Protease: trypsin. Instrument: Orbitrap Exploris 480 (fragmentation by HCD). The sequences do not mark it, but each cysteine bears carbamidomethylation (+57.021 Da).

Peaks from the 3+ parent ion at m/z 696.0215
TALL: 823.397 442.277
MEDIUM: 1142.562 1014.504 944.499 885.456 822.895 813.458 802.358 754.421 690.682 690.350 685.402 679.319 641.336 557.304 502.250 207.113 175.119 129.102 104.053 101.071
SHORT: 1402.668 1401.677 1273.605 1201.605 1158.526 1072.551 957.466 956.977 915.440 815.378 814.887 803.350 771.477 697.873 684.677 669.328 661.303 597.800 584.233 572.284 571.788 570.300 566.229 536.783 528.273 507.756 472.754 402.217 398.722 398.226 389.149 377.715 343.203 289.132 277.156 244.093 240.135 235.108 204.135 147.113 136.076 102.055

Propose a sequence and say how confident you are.
GVRQEALMEQMQKDPAVR (secure)

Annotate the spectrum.
ion	m/z
y(4)	442.277
b(14)^2+ iso1	823.397
b(14)^2+	822.895
b(7)	754.421
y(1)	175.119
a(2)	129.102
b(9)	1014.504
y(7)	813.458
y(6)	685.402
Imm-M	104.053
p-NH3^3+ iso1	690.682
b(8)	885.456
y(5)	557.304
y(8)	944.499
b(10)	1142.562
Imm-Q	101.071
p-NH3^3+	690.350
b(6)	641.336
b(11)	1273.605
Imm-E	102.055
y(9)^2+	536.783
y(9)-NH3^2+	528.273
y(8)^2+	472.754
b(5)	570.300
b(9)^2+	507.756
y(14)-NH3^2+	814.887
b(10)^2+	571.788
y(16)-NH3^2+	956.977
y(9)	1072.551
y(7)-NH3^2+	398.722
y(6)^2+	343.203
b(7)^2+	377.715
MEQ internal	389.149
y(10)	1201.605
y(7)-H2O^2+	398.226

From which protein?
Dipeptidyl-peptidase (BILFYP9_01284, A0A6N2T0D2, Bacteroides intestinalis), residues 303 to 320 (other genes whose proteins hold it: 7).

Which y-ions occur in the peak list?
y1, y4, y5, y6, y7, y8, y9 and y10.

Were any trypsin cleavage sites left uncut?
Missed cleavage count: 2; located after R3 and K13.